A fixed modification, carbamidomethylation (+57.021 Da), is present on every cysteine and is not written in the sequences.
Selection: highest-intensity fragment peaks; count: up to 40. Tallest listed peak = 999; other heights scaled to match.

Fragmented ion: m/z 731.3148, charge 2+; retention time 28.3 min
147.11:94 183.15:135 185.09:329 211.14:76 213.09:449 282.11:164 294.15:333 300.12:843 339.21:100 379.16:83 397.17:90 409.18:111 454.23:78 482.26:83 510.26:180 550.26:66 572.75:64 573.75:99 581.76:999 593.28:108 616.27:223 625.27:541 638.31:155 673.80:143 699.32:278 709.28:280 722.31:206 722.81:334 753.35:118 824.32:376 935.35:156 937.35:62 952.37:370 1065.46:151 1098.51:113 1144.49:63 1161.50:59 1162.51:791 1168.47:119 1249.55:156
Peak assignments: 147.11 [y1]; 294.15 [y2]; 409.18 [y3]; 709.28 [y6]; 824.32 [y7]; 952.37 [y8]; 1065.46 [y9]; 1162.51 [y10]; 581.76 [y10(2+)]; 1249.55 [y11]; 625.27 [y11(2+)]; 673.80 [y12(2+)]; 213.09 [b2]; 300.12 [b3]; 397.17 [b4]; 510.26 [b5]; 638.31 [b6]; 753.35 [b7]; 1168.47 [b11]; 935.35 [y8-NH3]; 1098.51 [y10-CH4SO]; 1144.49 [y10-H2O]; 593.28 [y11-CH4SO(2+)]; 616.27 [y11-H2O(2+)]; 282.11 [b3-H2O]; 379.16 [b4-H2O]; 185.09 [a2]; 482.26 [a5]; 699.32 [prec-CH4SO(2+)]; 722.31 [prec-H2O(2+)]; 722.81 [prec-NH3(2+)]; 183.15 [int. PI-CO]; 211.14 [int. PI]; 339.21 [int. PIQ]; 454.23 [int. PIQD]
Possible identities:
  DPSPIQDGNEDM[Oxidation]K | 99%
PTMs: oxidation on M12 | Monoisotopic mass: 1460.6089 Da | Error: +4.2 ppm | Intensity explained: 96% | Backbone bonds with an ion: 10 of 12 | Protein: Calcium/calmodulin-dependent protein kinase type IV (CAMK4, Q16566) | Location: 358-370 | Species: Homo sapiens | Neutral mass: 1460.615 Da

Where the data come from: This one is from Homo sapiens. Digestion enzyme: trypsin. Fragmentation type: HCD.